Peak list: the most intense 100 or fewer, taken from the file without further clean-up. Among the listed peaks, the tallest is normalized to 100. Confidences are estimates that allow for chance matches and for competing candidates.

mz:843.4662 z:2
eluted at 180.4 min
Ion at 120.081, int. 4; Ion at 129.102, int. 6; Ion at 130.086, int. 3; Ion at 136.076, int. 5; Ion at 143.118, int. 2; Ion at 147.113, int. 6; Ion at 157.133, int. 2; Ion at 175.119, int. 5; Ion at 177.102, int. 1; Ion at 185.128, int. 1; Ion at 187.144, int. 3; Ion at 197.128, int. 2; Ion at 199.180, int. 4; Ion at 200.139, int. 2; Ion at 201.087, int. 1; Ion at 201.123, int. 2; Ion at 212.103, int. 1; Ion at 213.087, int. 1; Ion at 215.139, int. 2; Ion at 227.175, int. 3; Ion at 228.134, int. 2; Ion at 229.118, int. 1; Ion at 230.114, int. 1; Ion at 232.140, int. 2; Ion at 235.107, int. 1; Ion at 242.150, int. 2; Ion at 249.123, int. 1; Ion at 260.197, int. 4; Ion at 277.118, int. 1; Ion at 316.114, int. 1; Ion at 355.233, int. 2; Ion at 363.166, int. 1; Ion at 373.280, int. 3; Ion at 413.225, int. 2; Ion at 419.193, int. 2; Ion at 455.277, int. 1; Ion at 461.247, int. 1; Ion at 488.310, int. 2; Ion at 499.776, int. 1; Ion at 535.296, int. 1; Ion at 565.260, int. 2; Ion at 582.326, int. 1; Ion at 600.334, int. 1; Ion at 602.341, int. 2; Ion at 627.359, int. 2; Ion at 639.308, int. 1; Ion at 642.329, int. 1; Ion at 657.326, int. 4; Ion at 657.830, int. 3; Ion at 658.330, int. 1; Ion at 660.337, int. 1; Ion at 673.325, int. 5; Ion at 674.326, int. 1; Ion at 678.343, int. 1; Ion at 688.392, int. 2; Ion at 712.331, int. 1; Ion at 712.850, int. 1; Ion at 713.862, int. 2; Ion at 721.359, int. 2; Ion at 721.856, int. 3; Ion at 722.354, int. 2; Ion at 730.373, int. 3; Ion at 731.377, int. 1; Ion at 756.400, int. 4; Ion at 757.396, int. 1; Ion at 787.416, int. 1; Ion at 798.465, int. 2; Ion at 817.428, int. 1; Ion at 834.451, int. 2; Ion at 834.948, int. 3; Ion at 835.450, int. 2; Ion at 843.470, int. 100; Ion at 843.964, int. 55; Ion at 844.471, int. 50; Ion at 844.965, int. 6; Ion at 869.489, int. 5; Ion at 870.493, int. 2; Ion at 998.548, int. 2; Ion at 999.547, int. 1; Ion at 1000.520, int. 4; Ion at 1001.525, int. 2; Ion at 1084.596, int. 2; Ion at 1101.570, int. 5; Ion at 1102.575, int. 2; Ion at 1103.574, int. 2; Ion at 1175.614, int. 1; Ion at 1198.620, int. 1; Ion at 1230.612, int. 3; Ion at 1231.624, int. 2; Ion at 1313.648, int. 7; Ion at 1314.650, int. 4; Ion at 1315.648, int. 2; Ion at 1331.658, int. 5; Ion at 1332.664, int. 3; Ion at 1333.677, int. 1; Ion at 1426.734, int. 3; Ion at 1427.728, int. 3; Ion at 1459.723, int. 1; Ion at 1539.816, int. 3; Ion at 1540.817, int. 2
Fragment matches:
- 843.470: parent^2
- 1313.648: b12
- 147.113: y1
- 129.102: y1-18
- 869.489: b8
- 657.326: b12^2
- 1314.650: b12 iso1
- 260.197: y2
- 120.081: Imm-F
- 1426.734: b13
- 657.830: b12^2 iso1
- 373.280: y3
- 1539.816: b14
- 834.948: parent-17^2
- 130.086: y1-17
- 1427.728: b13 iso1
- 1540.817: b14 iso1
- 798.465: b7
- 870.493: b8 iso1
- 998.548: b9
- 834.451: parent-18^2
- 602.341: b5
- 835.450: parent-17^2 iso1
- 1084.596: y10
- 157.133: a2
- 488.310: y4
- 713.862: b13^2
- 688.392: y6
- 1315.648: b12 iso2
- 185.128: b2
- 999.547: b9 iso1
- 1198.620: b11
- 600.334: y5-17
- 499.776: b9^2
- 455.277: b4
- 316.114: internal AED
- 658.330: b12^2 iso2
- 535.296: b10^2
- 817.428: y7
Peptide call: AINRFPVAEAEDLLK, high
Formula: C76H124N20O23; Matched intensity: 46%; Observed mass: 1684.918 Da; Residues whose order the peaks leave open: A1-I2, N3-R4, P6-V7

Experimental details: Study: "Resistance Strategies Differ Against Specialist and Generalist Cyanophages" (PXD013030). Sample conditions: organism: Synechococcus; treatment: uninfected. Proteins were subjected to digestion with trypsin. Spectra were acquired by HCD fragmentation; the instrument was Q Exactive.